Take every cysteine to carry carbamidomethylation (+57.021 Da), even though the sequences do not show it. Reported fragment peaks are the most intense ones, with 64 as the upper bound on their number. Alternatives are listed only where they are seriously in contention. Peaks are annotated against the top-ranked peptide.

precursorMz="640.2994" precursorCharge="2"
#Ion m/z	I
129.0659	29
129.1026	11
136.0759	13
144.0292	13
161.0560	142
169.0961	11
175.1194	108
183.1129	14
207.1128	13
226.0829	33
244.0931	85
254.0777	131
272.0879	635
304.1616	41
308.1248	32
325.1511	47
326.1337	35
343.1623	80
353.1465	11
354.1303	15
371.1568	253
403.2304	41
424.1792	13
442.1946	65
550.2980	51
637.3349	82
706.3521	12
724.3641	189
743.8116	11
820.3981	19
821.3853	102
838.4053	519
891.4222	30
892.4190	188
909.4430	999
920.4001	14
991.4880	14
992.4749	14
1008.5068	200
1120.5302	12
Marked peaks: 175.12 = y1 +R, 304.16 = y2 +E, 403.23 = y3 +V, 550.30 = y4 +F, 637.33 = y5 +S, 724.36 = y6 +S, 838.41 = y7 +N, 909.44 = y8 +A, 1008.51 = y9 +V, 144.03 = b1 +[Formyl]-D, 272.09 = b2 +Q, 371.16 = b3 +V, 442.19 = b4 +A, 706.35 = y6-H2O, 820.40 = y7-H2O, 821.39 = y7-NH3, 892.42 = y8-NH3, 991.49 = y9-NH3, 254.08 = b2-H2O, 353.15 = b3-H2O, 354.13 = b3-NH3, 424.18 = b4-H2O, 244.09 = a2, 343.16 = a3
Assignment: [Formyl]-DQVANSSFVER [75%] or other [25%]
Observed mass: 1278.584 Da

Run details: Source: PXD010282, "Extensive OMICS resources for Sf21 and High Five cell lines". Species listed for the study: Spodoptera frugiperda and Trichoplusia ni. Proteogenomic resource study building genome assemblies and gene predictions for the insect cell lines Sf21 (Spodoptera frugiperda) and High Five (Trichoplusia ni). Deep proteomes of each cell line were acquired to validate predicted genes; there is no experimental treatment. Recorded for this sample: strain: High Five; material: cells; extract: tryptic peptides, high pH reversed-phase prefractionated; method: MaxQuant Andromeda peak list, HCD FTMS. Digest: trypsin. Fragment m/z values are singly charged equivalents where a charge could be assigned, and as recorded otherwise.